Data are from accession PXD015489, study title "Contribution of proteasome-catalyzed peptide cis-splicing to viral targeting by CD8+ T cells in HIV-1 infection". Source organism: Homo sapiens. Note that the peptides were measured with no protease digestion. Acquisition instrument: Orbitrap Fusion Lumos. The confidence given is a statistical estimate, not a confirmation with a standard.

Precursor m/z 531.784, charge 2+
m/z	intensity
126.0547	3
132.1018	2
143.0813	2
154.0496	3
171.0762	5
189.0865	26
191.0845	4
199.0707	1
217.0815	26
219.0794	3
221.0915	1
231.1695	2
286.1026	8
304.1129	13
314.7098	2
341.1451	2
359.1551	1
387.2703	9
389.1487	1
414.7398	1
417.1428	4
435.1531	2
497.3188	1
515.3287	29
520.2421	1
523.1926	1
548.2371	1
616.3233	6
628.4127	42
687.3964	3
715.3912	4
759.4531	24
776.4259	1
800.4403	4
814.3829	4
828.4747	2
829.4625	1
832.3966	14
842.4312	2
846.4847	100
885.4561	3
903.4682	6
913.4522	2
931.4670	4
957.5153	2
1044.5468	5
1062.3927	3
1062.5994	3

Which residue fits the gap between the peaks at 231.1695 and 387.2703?
The difference is 156.1008, which corresponds to arginine (R), residue mass 156.1011.

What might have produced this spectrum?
{"SESMLQRVL": "confident, 99%"}

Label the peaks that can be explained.
y1+ +L (132.1018), y2+ +V (231.1695), y3+ +R (387.2703), y4+ +Q (515.3287), y5+ +L (628.4127), y5++ (314.7098), y6+ +M (759.4531), y7+ +S (846.4847), b2+ +SE (217.0815), b3+ +S (304.1129), b4+ +M (435.1531), b5+ +L (548.2371), b7+ +QR (832.3966), b8+ +V (931.4670), y4-H2O+ (497.3188), y7-H2O+ (828.4747), y7-NH3+ (829.4625), y7-H2O++ (414.7398), y8-H2O+ (957.5153), b2-H2O+ (199.0707), b3-H2O+ (286.1026), b4-H2O+ (417.1428), b7-H2O+ (814.3829), b8-H2O+ (913.4522), a2+ (189.0865), a5+ (520.2421), a8+ (903.4682), SM-CO internal (191.0845), SM internal (219.0794)

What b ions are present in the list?
b2, b3, b4, b5, b7 and b8.

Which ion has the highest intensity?
The ion y7+ accounts for m/z 846.4847: the last 7 residues (SMLQRVL), charge 1+.

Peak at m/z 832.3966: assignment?
Peak at m/z 832.3966, assigned b7+: the first 7 residues (SESMLQR), charge 1+.